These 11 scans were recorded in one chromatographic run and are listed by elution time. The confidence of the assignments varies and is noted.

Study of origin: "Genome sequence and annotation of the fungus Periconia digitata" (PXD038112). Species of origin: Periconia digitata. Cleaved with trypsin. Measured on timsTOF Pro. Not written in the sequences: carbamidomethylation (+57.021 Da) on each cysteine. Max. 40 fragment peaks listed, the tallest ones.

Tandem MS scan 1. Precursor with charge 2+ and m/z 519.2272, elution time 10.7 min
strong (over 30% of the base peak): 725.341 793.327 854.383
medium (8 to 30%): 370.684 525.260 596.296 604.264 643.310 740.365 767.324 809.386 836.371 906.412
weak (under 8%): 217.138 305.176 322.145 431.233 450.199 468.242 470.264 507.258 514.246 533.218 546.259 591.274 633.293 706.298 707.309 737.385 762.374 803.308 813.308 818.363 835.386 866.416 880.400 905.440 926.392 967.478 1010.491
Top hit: MLSDAETDR
Estimated confidence: near certain, 98%
Modified residues: none | Elemental formula: C40H68N12O18S | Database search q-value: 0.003 | Protein's organism: Periconia digitata | Order not fixed by the main ion series: A5-R9
Fragment assignments:
591.274 → y5
706.298 → y6
793.327 → y7
906.412 → y8
217.138 → a2

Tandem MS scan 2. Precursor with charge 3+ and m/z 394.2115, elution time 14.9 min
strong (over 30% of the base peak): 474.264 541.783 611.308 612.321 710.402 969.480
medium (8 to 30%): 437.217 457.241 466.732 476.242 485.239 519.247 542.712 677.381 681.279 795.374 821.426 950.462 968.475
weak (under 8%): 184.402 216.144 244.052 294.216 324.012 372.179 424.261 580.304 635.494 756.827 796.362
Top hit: VLEEVHGELR
Estimated confidence: very likely, 90%
Modified residues: none | Elemental formula: C51H85N15O17 | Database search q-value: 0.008 | Protein's organism: Periconia digitata | Order not fixed by the main ion series: V1-L2, V5-H6, G7-R10
Fragment assignments:
474.264 → y4
710.402 → y6
968.475 → y8
457.241 → y4-NH3
821.426 → y7-H2O
950.462 → y8-H2O
372.179 → int. LEE
437.217 → int. HGEL

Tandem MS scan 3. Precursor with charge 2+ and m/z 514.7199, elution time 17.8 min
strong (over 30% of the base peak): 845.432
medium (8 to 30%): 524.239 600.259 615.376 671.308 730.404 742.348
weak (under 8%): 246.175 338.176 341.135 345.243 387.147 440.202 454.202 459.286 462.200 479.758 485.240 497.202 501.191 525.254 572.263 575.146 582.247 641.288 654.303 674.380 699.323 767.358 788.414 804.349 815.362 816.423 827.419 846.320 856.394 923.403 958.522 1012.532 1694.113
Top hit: DGNAFADYR
Estimated confidence: very likely, 90%
Modified residues: none | Elemental formula: C44H61N13O16 | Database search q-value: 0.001 | Protein's organism: Periconia digitata | Order not fixed by the main ion series: D1-G2, A6-D7, Y8-R9
Fragment assignments:
338.176 → y2
524.239 → y4
671.308 → y5
742.348 → y6
856.394 → y7
Likely co-fragmented peptide: AIDDGVNVVK (2+), giving y4 459.286, y6 615.376, y7 730.404, y8 845.432

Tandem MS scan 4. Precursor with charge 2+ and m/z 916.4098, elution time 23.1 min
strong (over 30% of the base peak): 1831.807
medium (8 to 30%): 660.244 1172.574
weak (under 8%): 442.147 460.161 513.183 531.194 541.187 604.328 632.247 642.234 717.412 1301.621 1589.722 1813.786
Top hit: GADDTAEPDEGGLSELQK
Estimated confidence: very likely, 90%
Modified residues: none | Elemental formula: C74H118N20O34 | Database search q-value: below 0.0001 | Protein's organism: Periconia digitata | Order not fixed by the main ion series: G1-T5, P8-G12, S14-K18
Fragment assignments:
604.328 → y5
717.412 → y6
1172.574 → y11
1301.621 → y12
460.161 → b5
660.244 → b7
642.234 → b7-H2O
632.247 → a7
1831.807 → prec

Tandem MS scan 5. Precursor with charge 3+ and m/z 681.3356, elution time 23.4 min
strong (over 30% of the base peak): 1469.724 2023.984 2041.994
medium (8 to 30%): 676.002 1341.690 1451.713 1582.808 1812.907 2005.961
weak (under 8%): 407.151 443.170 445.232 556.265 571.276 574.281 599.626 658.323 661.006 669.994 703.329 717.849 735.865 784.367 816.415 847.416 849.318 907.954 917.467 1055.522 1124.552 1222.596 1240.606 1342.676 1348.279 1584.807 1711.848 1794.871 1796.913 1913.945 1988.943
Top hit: QTTEIQTVSHTIEENGVR
Estimated confidence: near certain, 99%
Modified residues: none | Elemental formula: C84H140N26O33 | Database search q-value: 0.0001 | Protein's organism: Periconia digitata | Order not fixed by the main ion series: S9-H10, E14-R18
Fragment assignments:
574.281 → y5
703.329 → y6
816.415 → y7
917.467 → y8
571.276 → y10 2+
1240.606 → y11
1341.690 → y12
1469.724 → y13
1582.808 → y14
1711.848 → y15
1812.907 → y16
1913.945 → y17
1124.552 → y10-NH3
1222.596 → y11-H2O
1794.871 → y16-H2O
443.170 → b4-NH3
556.265 → b5-NH3
784.367 → b7-H2O
1451.713 → b13-NH3
847.416 → b15-H2O 2+
2041.994 → prec

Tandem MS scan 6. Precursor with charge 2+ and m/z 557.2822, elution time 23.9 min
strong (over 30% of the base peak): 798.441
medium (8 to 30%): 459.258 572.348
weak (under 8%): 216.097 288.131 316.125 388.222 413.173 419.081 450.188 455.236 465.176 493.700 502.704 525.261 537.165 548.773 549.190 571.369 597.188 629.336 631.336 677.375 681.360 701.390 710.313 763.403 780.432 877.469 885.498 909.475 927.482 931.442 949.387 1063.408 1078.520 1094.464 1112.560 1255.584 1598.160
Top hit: WEPEIAAAAR
Estimated confidence: very likely, 90%
Modified residues: none | Elemental formula: C50H76N14O15 | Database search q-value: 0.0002 | Protein's organism: Periconia digitata | Order not fixed by the main ion series: I5-R10
Fragment assignments:
572.348 → y6
701.390 → y7
798.441 → y8
927.482 → y9
316.125 → b2
780.432 → y8-H2O
909.475 → y9-H2O
455.236 → y9-H2O 2+
288.131 → a2
548.773 → prec-NH3 2+

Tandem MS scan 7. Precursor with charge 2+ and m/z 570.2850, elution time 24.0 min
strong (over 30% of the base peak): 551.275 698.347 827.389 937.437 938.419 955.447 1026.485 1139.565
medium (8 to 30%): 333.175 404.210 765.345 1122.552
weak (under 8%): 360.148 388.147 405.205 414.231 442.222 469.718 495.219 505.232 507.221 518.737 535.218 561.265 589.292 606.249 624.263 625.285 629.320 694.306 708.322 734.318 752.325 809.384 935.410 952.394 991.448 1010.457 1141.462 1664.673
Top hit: LAQEFFAEGK
Estimated confidence: near certain, 99%
Modified residues: none | Elemental formula: C53H78N12O16 | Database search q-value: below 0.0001 | Protein's organism: Periconia digitata | Order not fixed by the main ion series: E8-K10
Fragment assignments:
333.175 → y3
404.210 → y4
551.275 → y5
698.347 → y6
827.389 → y7
955.447 → y8
1026.485 → y9
442.222 → b4
589.292 → b5
809.384 → y7-H2O
937.437 → y8-H2O
938.419 → y8-NH3
469.718 → y8-NH3 2+
505.232 → y9-NH3 2+
414.231 → a4
1139.565 → prec
495.219 → int. EFFA

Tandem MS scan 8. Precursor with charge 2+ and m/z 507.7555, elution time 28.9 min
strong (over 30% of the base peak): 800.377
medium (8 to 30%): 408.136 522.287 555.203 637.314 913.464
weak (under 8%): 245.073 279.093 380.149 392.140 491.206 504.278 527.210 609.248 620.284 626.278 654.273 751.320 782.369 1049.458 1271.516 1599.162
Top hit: TLYDEFVK
Estimated confidence: near certain, 99%
Modified residues: none | Elemental formula: C48H71N9O15 | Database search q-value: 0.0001 | Protein's organism: Periconia digitata | Order not fixed by the main ion series: E5-K8
Fragment assignments:
522.287 → y4
637.314 → y5
800.377 → y6
913.464 → y7
504.278 → y4-H2O
620.284 → y5-NH3
782.369 → y6-H2O
751.320 → b6-H2O

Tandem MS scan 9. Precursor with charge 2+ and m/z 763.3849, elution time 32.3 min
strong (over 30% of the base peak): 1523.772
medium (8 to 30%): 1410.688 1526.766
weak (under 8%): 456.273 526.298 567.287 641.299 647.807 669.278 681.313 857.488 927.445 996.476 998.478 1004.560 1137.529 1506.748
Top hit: DKDYFPMIVVGNK
Estimated confidence: toss-up, 60%
Fragment assignments:
857.488 → y8
1004.560 → y9
669.278 → b5

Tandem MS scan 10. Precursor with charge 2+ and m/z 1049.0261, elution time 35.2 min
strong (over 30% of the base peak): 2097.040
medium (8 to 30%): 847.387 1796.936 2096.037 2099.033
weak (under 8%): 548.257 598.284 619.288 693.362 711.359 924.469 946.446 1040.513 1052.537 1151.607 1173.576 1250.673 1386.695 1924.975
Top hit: DGQPTVIGGVQVVPMAQGMGR
Estimated confidence: near certain, 99%
Modified residues: none | Elemental formula: C88H149N27O28S2 | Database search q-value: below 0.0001 | Protein's organism: Periconia digitata | Order not fixed by the main ion series: D1-G2, P4-V6, G8-V10, P14-M15, Q17-R21
Fragment assignments:
548.257 → y5
619.288 → y6
847.387 → y8
946.446 → y9
1173.576 → y11
1386.695 → y14
1796.936 → y18
1924.975 → y19
598.284 → b6
711.359 → b7
924.469 → b10
1052.537 → b11
1151.607 → b12
1250.673 → b13
693.362 → b7-H2O
1040.513 → prec-NH3 2+
2097.040 → prec

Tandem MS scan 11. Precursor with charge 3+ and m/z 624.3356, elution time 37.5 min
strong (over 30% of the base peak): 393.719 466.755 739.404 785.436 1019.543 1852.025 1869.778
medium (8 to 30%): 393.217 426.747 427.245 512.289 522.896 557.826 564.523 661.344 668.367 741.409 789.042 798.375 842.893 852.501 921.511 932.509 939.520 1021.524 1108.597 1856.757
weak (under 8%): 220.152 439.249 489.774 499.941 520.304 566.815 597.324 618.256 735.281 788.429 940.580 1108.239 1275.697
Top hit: RTPELAALSFPLLDEAK
Estimated confidence: very likely, 90%
Modified residues: none | Elemental formula: C85H139N21O26 | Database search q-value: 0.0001 | Protein's organism: Periconia digitata | Order not fixed by the main ion series: R1-L5, P11-K17
Fragment assignments:
785.436 → y7
393.217 → y7 2+
932.509 → y8
466.755 → y8 2+
1019.543 → y9
566.815 → y10 2+
597.324 → b5
668.367 → b6
739.404 → b7
852.501 → b8
426.747 → b8 2+
939.520 → b9
921.511 → b9-H2O
439.249 → int. PLLD